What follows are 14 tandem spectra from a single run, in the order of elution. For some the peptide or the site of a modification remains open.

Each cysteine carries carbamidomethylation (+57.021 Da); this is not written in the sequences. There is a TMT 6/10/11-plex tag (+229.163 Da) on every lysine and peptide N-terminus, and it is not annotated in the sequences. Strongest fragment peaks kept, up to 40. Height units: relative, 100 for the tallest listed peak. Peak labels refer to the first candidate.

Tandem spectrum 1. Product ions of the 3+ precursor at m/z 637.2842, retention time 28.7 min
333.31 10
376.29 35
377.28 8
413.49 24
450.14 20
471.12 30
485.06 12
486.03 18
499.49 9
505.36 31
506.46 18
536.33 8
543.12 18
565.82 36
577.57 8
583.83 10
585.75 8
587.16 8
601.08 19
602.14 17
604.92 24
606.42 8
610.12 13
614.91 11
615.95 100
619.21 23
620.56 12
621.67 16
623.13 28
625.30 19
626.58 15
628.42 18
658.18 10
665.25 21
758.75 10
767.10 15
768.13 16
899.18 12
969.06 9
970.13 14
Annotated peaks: nothing assigned
Peptide call: no peptide assigned
Measured neutral mass: 1908.831 Da

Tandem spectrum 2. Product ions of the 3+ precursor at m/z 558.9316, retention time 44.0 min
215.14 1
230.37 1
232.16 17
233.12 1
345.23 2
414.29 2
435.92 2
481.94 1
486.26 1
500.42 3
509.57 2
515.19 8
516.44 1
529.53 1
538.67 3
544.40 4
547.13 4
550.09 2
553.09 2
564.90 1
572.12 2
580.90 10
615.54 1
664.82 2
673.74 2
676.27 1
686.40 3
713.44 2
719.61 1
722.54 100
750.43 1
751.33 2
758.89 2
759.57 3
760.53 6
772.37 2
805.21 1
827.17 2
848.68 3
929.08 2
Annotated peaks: nothing assigned
Peptide call: unknown
Measured neutral mass: 1673.773 Da

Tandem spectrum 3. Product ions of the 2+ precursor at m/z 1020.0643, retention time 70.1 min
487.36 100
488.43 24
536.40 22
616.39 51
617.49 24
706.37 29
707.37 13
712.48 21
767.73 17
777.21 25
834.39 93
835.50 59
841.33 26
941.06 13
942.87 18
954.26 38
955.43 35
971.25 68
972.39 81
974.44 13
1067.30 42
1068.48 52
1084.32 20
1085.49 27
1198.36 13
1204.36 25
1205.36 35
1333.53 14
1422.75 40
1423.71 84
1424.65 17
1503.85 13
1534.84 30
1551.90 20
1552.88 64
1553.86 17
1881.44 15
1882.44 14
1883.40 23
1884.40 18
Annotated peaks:
y2 +CK 536.40
y4 +GI 706.37
y5 +A 777.21
y6 +G 834.39
y7 +H 971.25
y8 +L 1084.32
y11 +PQL 1422.75
y12 +E 1551.90
b3 +AAD 487.36
b4 +E 616.39
b6 +PQ 841.33
b7 +L 954.26
b8 +L 1067.30
b9 +H 1204.36
b3 isotope 488.43
b4 isotope 617.49
y4 isotope 707.37
y6 isotope 835.50
Peptide call: AADEPQLLHGAGICK with an M+1 precursor, almost certain
Theoretical neutral mass: 2037.1083 Da
From protein: Protein lin-28 homolog A (LIN28A, Q9H9Z2)
Measured neutral mass: 2038.114 Da (M+1 peak)
Residues the ladder does not order: A1-D3, P5-Q6, G12-I13, C14-K15

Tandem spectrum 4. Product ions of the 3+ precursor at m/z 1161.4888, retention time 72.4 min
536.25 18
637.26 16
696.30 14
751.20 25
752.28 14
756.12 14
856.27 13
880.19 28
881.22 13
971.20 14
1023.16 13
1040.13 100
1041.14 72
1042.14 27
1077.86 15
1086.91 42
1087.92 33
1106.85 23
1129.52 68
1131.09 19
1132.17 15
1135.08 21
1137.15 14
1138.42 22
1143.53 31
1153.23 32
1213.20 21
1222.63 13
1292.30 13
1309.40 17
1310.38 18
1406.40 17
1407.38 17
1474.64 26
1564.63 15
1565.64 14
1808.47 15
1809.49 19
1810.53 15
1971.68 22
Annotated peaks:
y2 +CK 536.25
y3 +T 637.26
y4 +N 751.20
y5 +E 880.19
y6 +C 1040.13
y7 +I 1153.23
y9 +GV 1309.40
b9 1292.30
b14 1809.49
y6-NH3 1023.16
b18-H2O++ 1106.85
y17-H2O++ or b17++ 1086.91
y4 isotope 752.28
y5 isotope 881.22
y6 isotope 1041.14
b14 isotope 1810.53
Peptide call: VN[Ammonia-loss]DGVCDCCDGTDEYNSGVICENTCK, less likely
Measured neutral mass: 3481.445 Da

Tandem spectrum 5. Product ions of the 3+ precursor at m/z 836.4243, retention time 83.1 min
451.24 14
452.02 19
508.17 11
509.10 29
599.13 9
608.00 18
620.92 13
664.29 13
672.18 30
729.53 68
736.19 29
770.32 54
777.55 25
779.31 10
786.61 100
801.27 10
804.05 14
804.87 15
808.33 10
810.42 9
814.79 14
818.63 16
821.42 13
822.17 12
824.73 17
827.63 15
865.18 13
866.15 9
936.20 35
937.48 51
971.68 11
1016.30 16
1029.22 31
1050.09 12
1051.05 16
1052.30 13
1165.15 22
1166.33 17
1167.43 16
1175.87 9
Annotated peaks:
y6 808.33
y7 +G 865.18
y8 +A 936.20
y9 +N 1050.09
y10 +N[Deamidated] 1165.15
b4 1016.30
b8++ 729.53
b9++ +N 786.61
b10++ +A 822.17
b13++ +GLE 971.68
b14++ +D 1029.22
y10 isotope 1166.33
Peptide call: KWENPTQN[Deamidated]NAGLEDFER, about even; alternatively KWENPTQNN[Deamidated]AGLEDFER, less likely; alternatively KWEN[Deamidated]PTQNNAGLEDFER, less likely; alternatively KWENPTQ[Deamidated]NNAGLEDFER, less likely
The peaks do not settle the modification site.
From protein: cAMP-dependent protein kinase catalytic subunit beta (PRKACB, P22694)
Measured neutral mass: 2506.251 Da

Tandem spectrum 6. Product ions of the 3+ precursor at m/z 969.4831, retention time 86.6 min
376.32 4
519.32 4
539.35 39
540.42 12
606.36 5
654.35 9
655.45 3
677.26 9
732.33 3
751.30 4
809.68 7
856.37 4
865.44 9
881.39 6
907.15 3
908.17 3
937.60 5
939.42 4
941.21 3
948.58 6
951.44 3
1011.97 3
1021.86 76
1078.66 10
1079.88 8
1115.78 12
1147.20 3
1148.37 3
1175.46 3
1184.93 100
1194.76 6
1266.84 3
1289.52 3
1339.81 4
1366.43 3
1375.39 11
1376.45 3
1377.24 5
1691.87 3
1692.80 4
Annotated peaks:
y1 +K 376.32
y2 +Y 539.35
y3 +N[Deamidated] 654.35
y4 +P 751.30
y5 +N 865.44
y17++ 1115.78
y19++ +SA 1194.76
b2 +CE 519.32
b3 +S 606.36
b4 +A 677.26
b16++ 1021.86
b17++ +N 1078.66
b19++ +PN[Deamidated] 1184.93
y2 isotope 540.42
y3 isotope 655.45
Peptide call: CESAPGCGVWQRPVIDNPN[Deamidated]YK, almost certain
Theoretical neutral mass: 2905.4257 Da
Precursor mass error: +0.6 ppm
From protein: Calnexin (CANX, P27824)
Measured neutral mass: 2905.427 Da
Residues the ladder does not order: C1-E2, P5-D16

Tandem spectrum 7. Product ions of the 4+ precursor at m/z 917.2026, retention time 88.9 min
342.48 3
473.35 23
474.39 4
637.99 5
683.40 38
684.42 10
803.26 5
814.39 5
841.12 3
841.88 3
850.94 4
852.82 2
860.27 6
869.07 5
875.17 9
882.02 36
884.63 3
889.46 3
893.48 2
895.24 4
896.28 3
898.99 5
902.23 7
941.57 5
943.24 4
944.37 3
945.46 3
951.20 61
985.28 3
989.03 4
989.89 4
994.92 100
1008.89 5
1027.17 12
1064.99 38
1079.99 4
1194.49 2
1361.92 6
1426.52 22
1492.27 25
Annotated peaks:
y2 +PK 473.35
y4 +PL 683.40
y4++ 342.48
y5 +M 814.39
y15++ 945.46
b8++ 637.99
b12++ 852.82
b21+++ 875.17
b23++ +VE 1426.52
b23+++ 951.20
b24+++ +M 994.92
b25+++ +P 1027.17
b26+++ +L 1064.99
y2 isotope 474.39
y4 isotope 684.42
Peptide call: RTREEEEDSTIEASDQVSDDTVEMPLPK with an M+1 precursor, less likely; alternatively R[Deamidated]TREEEEDSTIEASDQVSDDTVEMPLPK, less likely; alternatively RTREEEEDSTIEASDQ[Deamidated]VSDDTVEMPLPK, less likely; alternatively RTR[Deamidated]EEEEDSTIEASDQVSDDTVEMPLPK, less likely
Measured neutral mass: 3664.781 Da (M+1 peak)

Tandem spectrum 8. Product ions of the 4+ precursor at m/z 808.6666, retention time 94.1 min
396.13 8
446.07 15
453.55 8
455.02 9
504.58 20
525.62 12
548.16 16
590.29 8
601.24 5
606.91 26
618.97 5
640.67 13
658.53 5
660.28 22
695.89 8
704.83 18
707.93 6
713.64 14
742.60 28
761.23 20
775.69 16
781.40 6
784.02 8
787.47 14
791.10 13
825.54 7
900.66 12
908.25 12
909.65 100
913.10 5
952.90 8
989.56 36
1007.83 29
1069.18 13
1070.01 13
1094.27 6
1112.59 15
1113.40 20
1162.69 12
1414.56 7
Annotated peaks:
y4++ 453.55
y11++ 825.54
y14++ +CPA 989.56
y14+++ 660.28
y15++ +C 1069.18
y16++ +S 1113.40
y16+++ 742.60
y17++ +V 1162.69
b6 908.25
b8 +VS 1094.27
b10 +CC 1414.56
b14++ 913.10
a5 781.40
b3 or y13+++ 606.91
y13++ or y21+++ 909.65
Peptide call: EFTTTVVSCCPAELQTEGSN[Deamidated]GKK, highly likely
Theoretical neutral mass: 3230.6408 Da
Precursor mass error: -1.1 ppm
From protein: Alanyl-tRNA editing protein Aarsd1 (AARSD1, Q9BTE6)
Measured neutral mass: 3230.637 Da
Residues the ladder does not order: E1-V6, P11-A12, E13-L14, Q15-S19, N20-K23

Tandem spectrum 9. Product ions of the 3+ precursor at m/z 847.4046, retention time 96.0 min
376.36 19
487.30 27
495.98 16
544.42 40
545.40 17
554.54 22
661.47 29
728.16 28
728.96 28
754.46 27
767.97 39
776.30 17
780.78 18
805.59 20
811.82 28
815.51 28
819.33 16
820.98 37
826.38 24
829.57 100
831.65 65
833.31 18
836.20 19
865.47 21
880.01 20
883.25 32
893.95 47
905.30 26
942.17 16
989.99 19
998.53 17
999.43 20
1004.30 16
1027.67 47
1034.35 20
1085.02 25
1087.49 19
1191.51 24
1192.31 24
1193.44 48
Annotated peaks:
y1 +K 376.36
y3 +PA 544.42
y5 +PI 754.46
y6 +E[Cation:Na] 905.30
y8++ +SD 554.54
y12++ 833.31
y13++ +V 883.25
y15++ +CE 1027.67
y16++ +D 1085.02
b3 +AAD 487.30
b5 +CE 776.30
b7 +VE 1004.30
b13++ 893.95
b15-H2O++ 989.99
y3 isotope 545.40
Peptide call: AADCEVEQWDSDEPIPAK plus a sodium ion in place of a proton (+21.982 Da), site not determined, highly likely
From protein: Glyoxylate reductase/hydroxypyruvate reductase (GRHPR, Q9UBQ7)
Measured neutral mass: 2539.192 Da

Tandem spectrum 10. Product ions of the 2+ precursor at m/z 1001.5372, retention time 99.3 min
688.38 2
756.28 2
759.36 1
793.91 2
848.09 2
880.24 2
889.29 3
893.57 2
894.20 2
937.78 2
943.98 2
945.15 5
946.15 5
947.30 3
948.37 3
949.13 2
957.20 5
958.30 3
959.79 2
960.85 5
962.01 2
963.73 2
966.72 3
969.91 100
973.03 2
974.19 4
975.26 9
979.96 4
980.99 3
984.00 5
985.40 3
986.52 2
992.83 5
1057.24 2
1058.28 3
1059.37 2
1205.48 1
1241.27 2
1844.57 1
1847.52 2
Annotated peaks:
b7 945.15
b8 +L 1058.28
b8 isotope 1059.37
Peptide call: TVEEAADLSLGYM[Oxidation]K with an M+1 precursor, about even
Measured neutral mass: 2001.060 Da (M+1 peak)

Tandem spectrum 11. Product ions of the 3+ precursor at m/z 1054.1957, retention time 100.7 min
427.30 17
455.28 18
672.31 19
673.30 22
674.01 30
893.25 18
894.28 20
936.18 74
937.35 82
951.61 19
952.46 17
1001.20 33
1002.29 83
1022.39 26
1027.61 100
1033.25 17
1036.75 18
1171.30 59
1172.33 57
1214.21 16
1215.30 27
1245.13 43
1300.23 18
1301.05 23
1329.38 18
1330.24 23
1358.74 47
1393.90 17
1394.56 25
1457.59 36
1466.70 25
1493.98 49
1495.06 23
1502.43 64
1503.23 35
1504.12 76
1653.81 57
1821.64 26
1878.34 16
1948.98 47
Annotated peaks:
y12++ 673.30
y17++ 951.61
b4 672.31
b15++ 936.18
b22++ 1329.38
b23++ +E 1393.90
b2-H2O 427.30
y16-H2O++ or y16-NH3++ 893.25
Peptide call: SQVQSLEQEVAQEEGTSQALREEAQR with an M+1 precursor, less likely; alternatively SQVQSLEQ[Deamidated]EVAQEEGTSQALREEAQR, less likely
A deamidated peptide is hard to tell from a heavier isotope of the unmodified one.
Measured neutral mass: 3159.565 Da (M+1 peak)

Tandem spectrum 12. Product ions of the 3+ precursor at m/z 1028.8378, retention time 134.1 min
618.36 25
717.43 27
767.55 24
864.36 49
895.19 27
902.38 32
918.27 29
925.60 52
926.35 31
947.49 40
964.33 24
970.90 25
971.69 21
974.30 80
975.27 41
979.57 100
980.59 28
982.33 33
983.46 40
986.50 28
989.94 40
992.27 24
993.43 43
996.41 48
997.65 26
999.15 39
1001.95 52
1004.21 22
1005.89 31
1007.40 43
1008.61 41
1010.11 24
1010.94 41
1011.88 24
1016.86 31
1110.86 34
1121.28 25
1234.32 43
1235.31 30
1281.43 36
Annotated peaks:
y3 +NQK 618.36
y4 +V 717.43
y5 +F 864.36
y6 +E 993.43
y7 +Q 1121.28
y8 +C 1281.43
y13++ 925.60
y14++ +N[Deamidated] 983.46
b6 918.27
b14++ 902.38
b15++ +C 982.33
b17++ +QE 1110.86
y10++ or b12-H2O++ 767.55
b19++ or b9 1234.32
Peptide call: FVESILSNN[Deamidated]TTDDHCQEFVNQK, more likely than not
Measured neutral mass: 3083.492 Da

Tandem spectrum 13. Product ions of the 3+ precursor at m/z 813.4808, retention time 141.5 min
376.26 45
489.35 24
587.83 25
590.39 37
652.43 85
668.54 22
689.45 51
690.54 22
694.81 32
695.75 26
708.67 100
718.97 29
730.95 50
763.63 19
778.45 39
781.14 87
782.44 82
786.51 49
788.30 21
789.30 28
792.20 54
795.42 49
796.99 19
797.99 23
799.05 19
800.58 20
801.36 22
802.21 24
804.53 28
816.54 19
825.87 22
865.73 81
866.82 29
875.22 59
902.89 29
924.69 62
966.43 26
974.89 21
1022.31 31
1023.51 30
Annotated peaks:
y1 +K 376.26
y2 +L 489.35
y3 +T 590.39
y4 +V 689.45
y5 +V 788.30
b7++ 587.83
b9++ +QL 708.67
b11++ +FS 825.87
b12++ +V 875.22
b13++ +V 924.69
b14++ +T 974.89
b11-H2O++ 816.54
y4 isotope 690.54
Peptide call: DKAESGQQLFSVVTLK with an M+1 precursor, more likely than not; alternatively DKAESGQQ[Deamidated]LFSVVTLK, less likely; alternatively DKAESGQ[Deamidated]QLFSVVTLK, less likely
A deamidated peptide is hard to tell from a heavier isotope of the unmodified one.
From protein: Protocadherin Fat 3 (FAT3, Q8TDW7)
Measured neutral mass: 2437.421 Da (M+1 peak)

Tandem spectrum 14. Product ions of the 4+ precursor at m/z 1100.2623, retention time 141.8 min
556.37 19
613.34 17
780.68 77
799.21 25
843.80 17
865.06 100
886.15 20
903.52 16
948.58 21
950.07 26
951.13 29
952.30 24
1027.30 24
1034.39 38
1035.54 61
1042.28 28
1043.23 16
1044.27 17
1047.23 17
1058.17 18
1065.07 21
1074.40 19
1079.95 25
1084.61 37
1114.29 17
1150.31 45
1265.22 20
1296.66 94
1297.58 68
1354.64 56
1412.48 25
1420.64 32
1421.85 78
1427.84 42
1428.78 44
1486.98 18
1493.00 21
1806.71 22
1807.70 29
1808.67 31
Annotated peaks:
y9 950.07
y10 +N[Deamidated] 1065.07
y24++ 1296.66
y26++ +FD 1427.84
b3 +NVL 556.37
b4 +G 613.34
b5 +W 799.21
b7 +QD 1042.28
b14 1806.71
b24++ 1420.64
b29+++ 1150.31
y10-H2O 1047.23
b7 isotope 1043.23
b14 isotope 1807.70
Peptide call: NVLGWQDANSTEFDPTTSHPVVVDMPEHN[Deamidated]PGQM[Oxidation]GGTMR, less likely; alternatively NVLGWQDANSTEFDPTTSHPVVVDMPEHN[Deamidated]P[Oxidation]GQMGGTMR, less likely; alternatively NVLGWQDANSTEFDPTTSHPVVVDMPEHN[Deamidated]PGQMGGTM[Oxidation]R, less likely; alternatively NVLGWQDANSTEFDPTTSHPVVVDM[Oxidation]PEHNPGQMGGTMR with an M+1 precursor, less likely
From protein: CTP synthase 1 (CTPS1, P17812)
Measured neutral mass: 4397.020 Da

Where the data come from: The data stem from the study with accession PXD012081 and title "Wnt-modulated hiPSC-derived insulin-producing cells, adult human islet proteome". Taxon: Homo sapiens. Experimental condition: run type: fraction series; material: hiPSC-derived pancreatic endocrine cells and adult pancreatic islets (mixed in TMT pool); extract: basic pH reversed-phase peptide fraction. Cleaved with trypsin. Which instrument and fragmentation? Orbitrap Fusion and CID. MS2 resolution: low (0.5 m/z tolerance).